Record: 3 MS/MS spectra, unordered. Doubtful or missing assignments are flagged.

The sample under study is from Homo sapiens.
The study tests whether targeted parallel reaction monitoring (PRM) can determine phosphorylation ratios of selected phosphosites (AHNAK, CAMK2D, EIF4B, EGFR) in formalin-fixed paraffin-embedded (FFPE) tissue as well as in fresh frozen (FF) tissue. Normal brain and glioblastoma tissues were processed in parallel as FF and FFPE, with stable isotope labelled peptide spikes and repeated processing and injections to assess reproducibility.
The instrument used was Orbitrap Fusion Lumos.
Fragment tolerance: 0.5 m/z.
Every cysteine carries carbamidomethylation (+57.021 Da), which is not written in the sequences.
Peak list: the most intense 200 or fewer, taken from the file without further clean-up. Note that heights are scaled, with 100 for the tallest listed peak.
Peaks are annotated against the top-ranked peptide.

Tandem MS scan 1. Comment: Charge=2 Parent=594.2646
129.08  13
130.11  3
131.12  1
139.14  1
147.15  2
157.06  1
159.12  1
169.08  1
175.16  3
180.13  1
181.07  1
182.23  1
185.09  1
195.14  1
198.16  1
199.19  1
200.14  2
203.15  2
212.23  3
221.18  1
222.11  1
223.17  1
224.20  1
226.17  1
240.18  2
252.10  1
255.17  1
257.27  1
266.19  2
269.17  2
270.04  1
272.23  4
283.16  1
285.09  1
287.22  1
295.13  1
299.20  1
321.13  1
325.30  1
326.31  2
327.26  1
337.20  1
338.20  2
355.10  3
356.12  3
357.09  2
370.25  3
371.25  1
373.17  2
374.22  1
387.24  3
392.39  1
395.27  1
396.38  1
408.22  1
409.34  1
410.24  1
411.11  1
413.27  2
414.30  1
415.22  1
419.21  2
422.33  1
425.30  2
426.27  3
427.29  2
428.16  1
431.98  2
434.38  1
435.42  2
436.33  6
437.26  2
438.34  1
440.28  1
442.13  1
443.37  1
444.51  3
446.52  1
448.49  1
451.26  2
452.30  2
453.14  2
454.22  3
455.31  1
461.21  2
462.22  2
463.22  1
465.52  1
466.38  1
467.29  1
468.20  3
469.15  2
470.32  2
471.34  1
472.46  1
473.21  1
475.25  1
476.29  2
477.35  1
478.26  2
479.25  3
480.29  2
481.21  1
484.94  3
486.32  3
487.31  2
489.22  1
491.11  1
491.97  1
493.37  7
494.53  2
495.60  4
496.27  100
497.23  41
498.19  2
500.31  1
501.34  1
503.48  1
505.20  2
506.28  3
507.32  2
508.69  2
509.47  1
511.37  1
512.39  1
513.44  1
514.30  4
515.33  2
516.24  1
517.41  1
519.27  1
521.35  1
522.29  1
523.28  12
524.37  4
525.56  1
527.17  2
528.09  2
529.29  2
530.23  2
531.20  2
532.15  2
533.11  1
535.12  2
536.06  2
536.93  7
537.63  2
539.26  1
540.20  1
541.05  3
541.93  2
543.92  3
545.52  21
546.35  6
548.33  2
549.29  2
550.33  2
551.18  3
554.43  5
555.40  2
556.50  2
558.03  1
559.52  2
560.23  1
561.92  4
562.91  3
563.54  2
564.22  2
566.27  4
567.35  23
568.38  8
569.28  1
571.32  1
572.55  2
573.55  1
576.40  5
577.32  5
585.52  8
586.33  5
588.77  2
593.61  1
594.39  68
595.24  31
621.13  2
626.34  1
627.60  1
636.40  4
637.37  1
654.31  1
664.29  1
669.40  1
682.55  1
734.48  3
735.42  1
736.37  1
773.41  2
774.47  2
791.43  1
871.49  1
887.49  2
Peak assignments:
- y2, 272.23
- y3, 373.17
- a4, 426.27
- y4-H2O, 452.30
- b4, 454.22
- b4+i, 455.31
- b5-H3PO4, 523.28
- b5-H3PO4+i, 524.37
- prec-H3PO4^2, 545.52
- y5-H2O, 549.29
- y5, 567.35
- y5+i, 568.38
- prec-H2O^2, 585.52
- b5, 621.13
- y6-H3PO4, 636.40
- y6-H3PO4+i, 637.37
- y7-H3PO4, 773.41
Peptide: TTNHS(+79.97)PPTPR (99%)

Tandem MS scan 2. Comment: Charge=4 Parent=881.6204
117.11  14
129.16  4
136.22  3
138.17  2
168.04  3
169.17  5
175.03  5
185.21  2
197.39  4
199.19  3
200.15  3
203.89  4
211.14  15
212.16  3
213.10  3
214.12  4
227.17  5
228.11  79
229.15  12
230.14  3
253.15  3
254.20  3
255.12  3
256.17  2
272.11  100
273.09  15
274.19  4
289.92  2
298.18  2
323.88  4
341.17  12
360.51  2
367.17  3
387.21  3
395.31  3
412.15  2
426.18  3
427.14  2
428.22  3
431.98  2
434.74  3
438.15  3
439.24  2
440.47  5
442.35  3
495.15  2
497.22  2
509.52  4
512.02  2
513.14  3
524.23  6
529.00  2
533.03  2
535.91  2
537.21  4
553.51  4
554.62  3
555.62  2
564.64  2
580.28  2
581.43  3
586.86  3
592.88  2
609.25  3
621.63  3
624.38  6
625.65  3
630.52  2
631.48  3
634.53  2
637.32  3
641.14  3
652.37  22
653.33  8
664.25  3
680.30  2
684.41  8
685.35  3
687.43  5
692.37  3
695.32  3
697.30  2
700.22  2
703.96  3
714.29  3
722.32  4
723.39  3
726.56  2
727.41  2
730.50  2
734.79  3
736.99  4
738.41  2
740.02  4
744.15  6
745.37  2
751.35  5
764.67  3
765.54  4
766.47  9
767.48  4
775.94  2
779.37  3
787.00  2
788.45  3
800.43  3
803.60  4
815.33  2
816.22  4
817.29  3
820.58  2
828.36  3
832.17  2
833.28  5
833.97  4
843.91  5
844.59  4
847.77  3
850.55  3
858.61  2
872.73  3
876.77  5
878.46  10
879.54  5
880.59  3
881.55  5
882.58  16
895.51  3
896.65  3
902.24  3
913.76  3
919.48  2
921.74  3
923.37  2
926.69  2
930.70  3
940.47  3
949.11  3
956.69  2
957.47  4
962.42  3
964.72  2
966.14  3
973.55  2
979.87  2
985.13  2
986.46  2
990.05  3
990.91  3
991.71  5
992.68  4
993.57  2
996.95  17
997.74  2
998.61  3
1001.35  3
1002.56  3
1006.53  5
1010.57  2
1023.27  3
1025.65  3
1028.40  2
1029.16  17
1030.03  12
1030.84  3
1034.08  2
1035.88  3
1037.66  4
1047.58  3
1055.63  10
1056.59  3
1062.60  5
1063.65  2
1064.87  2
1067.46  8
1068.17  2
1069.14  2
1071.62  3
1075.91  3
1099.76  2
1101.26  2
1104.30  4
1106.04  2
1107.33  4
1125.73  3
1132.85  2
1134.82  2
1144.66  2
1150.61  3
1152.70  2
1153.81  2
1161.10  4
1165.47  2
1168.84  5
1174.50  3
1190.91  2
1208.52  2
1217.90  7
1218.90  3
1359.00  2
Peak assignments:
- b2-NH3, 211.14
- b2, 228.11
- y2, 272.11
- b3, 341.17
- y3, 387.21
- y4, 524.23
- b6, 624.38
- y5, 637.32
- y6, 766.47
- y6+i, 767.48
- y7-NH3, 878.46
- y7-NH3+i, 879.54
Peptide: VQIPVSRPDPEPVS(+79.97)DNEEDS(+79.97)YDEEIHDPR (65%) / VQIPVSRPDPEPVSDNEEDS(+79.97)Y(+79.97)DEEIHDPR (25%) / VQIPVSRPDPEPVS(+79.97)DNEEDSY(+79.97)DEEIHDPR (5%)
Too few site-determining ions to place the modification firmly.

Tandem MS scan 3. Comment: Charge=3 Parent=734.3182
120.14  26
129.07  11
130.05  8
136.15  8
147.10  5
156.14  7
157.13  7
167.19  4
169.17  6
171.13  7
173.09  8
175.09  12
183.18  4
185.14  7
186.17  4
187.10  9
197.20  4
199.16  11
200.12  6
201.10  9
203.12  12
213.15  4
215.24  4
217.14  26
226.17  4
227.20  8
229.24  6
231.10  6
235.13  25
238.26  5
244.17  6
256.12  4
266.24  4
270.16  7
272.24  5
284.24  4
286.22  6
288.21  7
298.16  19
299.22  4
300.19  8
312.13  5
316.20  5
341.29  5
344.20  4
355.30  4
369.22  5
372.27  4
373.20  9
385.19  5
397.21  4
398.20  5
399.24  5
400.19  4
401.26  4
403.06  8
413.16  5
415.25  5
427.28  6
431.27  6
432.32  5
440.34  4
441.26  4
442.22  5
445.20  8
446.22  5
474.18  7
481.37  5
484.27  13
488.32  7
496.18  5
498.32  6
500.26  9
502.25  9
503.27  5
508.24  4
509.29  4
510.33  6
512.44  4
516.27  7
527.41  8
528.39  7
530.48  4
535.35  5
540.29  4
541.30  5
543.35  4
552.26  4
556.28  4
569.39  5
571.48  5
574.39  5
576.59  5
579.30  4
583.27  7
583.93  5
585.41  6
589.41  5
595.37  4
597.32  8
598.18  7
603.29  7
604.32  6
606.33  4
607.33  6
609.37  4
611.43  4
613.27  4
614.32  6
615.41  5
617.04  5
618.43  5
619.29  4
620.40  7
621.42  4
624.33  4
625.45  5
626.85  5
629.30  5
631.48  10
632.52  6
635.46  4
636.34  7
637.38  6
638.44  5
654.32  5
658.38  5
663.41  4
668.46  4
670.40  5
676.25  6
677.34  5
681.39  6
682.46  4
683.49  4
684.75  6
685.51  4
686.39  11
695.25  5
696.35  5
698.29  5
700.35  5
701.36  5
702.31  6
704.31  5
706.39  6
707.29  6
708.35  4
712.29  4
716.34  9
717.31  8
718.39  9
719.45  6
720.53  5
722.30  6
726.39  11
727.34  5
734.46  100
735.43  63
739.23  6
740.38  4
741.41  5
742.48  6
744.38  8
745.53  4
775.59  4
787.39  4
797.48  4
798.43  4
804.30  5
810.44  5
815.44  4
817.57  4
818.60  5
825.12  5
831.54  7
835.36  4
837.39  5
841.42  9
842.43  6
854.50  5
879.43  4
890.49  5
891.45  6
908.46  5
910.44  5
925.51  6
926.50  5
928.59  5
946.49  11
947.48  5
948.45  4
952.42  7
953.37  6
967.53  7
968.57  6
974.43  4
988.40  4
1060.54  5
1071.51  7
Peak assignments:
- y1, 120.14
- a2, 175.09
- b2-H2O, 185.14
- b2, 203.12
- y2, 235.13
- a3, 288.21
- b3-H2O, 298.16
- b4, 373.20
- y4, 431.27
- b5-H2O, 484.27
- y5-H3PO4, 500.26
- b5, 502.25
- b10^2, 530.48
- b6, 603.29
- b7-H2O, 700.35
- b7, 718.39
- y6, 726.39
- y6+i, 727.34
- y13^2, 742.48
- y7, 841.42
- y7+i, 842.43
- b9, 946.49
- b9+i, 947.48
- y9, 1071.51
Peptide: DSLGETDIDIATEDKS(+79.97)PVDT (95%)